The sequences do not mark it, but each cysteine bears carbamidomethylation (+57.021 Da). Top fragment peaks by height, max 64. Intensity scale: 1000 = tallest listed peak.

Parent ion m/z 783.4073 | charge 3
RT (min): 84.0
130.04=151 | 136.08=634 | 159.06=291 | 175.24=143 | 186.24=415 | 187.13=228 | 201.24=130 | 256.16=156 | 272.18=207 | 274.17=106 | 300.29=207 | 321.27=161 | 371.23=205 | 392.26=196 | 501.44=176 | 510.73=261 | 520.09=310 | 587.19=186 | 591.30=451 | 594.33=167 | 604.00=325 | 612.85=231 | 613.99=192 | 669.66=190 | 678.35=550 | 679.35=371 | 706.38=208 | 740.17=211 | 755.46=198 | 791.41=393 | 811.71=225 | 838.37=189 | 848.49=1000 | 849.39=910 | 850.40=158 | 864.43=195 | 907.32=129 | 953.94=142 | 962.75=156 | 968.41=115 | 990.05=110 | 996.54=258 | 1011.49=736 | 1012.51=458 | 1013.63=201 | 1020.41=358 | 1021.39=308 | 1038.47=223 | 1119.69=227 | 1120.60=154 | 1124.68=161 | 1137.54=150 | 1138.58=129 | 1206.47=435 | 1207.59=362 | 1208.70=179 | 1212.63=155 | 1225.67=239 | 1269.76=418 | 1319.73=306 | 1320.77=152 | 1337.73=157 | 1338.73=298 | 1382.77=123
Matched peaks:
m/z 321.27: y3
m/z 392.26: y4
m/z 591.30: y6
m/z 678.35: y7
m/z 791.41: y8
m/z 848.49: y9
m/z 1011.49: y10
m/z 1124.68: y11
m/z 371.23: b4
m/z 186.24: b4 2+
m/z 864.43: b8
m/z 1038.47: b10
m/z 1137.54: b11
m/z 612.85: b12 2+
m/z 1337.73: b13
m/z 669.66: b13 2+
m/z 130.04: y1-NH3
m/z 1020.41: b10-H2O
m/z 604.00: b12-H2O 2+
m/z 1319.73: b13-H2O
m/z 159.06: a2
m/z 272.18: a3
m/z 300.29: b3 or b6 2+
m/z 520.09: b10 2+ or y5
m/z 136.08: imm(Y)
m/z 1012.51: y10 isotope
m/z 1138.58: b11 isotope
m/z 1320.77: b13-H2O isotope
Candidate: SVLAIDHQSSVSLYGLSAQASSK - 99%
Modifications: none
Elemental formula: C101H166N28O36
Theoretical neutral mass: 2347.2020 Da
Intensity explained: 52%
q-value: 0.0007
Source protein: Apolipoprotein Bb, tandem duplicate 1 isoform X1 (apobb.1, A0A8M2B7H0)
Residues: 2646-2668
Organism: Danio rerio
Measured neutral mass: 2347.200 Da

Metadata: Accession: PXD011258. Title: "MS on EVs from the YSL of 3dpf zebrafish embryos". The sample under study is from Danio rerio. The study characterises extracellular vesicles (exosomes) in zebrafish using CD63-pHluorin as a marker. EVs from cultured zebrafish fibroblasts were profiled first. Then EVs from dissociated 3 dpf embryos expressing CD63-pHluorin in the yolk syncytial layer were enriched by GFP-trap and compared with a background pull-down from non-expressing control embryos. Conditions of this sample: material: extracellular vesicles. Digestion was done with trypsin. Acquired on LTQ Orbitrap with HCD. MS2 resolution: low (0.5 m/z tolerance).